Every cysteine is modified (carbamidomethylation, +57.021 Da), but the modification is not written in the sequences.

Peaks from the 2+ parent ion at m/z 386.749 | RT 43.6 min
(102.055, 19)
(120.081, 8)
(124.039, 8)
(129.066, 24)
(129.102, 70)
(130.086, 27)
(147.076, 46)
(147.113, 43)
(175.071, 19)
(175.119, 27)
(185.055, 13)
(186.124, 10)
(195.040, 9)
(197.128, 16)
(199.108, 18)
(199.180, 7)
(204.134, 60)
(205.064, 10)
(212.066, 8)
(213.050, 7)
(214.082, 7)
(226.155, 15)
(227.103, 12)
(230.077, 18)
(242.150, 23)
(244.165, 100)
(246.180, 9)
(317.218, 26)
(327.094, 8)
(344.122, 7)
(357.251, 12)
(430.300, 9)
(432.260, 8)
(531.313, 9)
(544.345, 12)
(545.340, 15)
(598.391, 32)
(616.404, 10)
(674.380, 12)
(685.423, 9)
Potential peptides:
#1 [Formyl]-KGVITVK (prob. 50%)
#2 K[Formyl]GVITVK (prob. 25%)
#3 other (prob. 25%)
The site of the modification is ambiguous.
Observed mass: 771.483 Da
Interpreted peaks, taking the likeliest candidate:
| m/z | ion |
|---|---|
| 147.113 | y1 +K |
| 246.180 | y2 +V |
| 616.404 | y6 |
| 130.086 | y1-17 |
| 598.391 | y6-18 |
| 129.102 | a1 |
| 186.124 | a2 |

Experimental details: The specimen is from Mus musculus. Sample details: genotype: wild type; material: skeletal muscle; extract: integral membrane fraction (carbonate-extracted); time: adult. The sample was digested using trypsin.